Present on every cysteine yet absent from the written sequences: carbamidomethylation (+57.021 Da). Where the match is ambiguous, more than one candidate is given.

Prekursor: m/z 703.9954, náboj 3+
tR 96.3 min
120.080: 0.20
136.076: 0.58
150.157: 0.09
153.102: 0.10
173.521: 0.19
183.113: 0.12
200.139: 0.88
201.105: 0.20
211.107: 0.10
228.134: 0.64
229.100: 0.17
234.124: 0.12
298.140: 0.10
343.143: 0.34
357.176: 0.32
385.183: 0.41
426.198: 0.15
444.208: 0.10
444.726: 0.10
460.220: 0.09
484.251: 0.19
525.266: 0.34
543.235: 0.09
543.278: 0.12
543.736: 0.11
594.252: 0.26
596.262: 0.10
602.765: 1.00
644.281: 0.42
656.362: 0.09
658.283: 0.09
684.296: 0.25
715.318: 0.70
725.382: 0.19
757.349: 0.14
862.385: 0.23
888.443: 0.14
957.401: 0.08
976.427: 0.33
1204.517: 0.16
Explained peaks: y3 = 385.183, y4 = 484.251, y5 = 644.281, y6 = 715.318, y7 = 862.385, y8 = 976.427, y10 = 1204.517, y10(2+) = 602.765, y11(2+) = 684.296, b2 = 228.134, b3 = 357.176, b4 = 444.208, b5 = 543.278, b6 = 656.362, y10-NH3(2+) = 594.252, b2-NH3 = 211.107, b4-H2O = 426.198, b5-H2O = 525.266, b7-H2O = 725.382, b8-H2O = 888.443, a2 = 200.139, internal-PM-CO = 201.105, internal-PM = 229.100, internal-PMN = 343.143, imm. F = 120.080, imm. Y = 136.076
Hits:
- NLESVLSYPMNFACVHQT | 99%
Monoisotopic mass: 2108.9659 Da
Share of listed intensity explained: 85%
Bonds covered: 13 of 17
Taxon: Equus caballus
Neutral mass: 2108.964 Da
Peptide ends: one end was not made by the enzyme
Order not fixed by the main ion series: N1-L2, P9-M10, H16-T18

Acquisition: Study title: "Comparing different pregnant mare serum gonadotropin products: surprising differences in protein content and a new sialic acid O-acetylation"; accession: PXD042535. Species sampled: Equus caballus. Sample details: material: pregnant mare serum gonadotropin product; product: company C. The sample was digested using trypsin. Analysis was carried out on Q Exactive.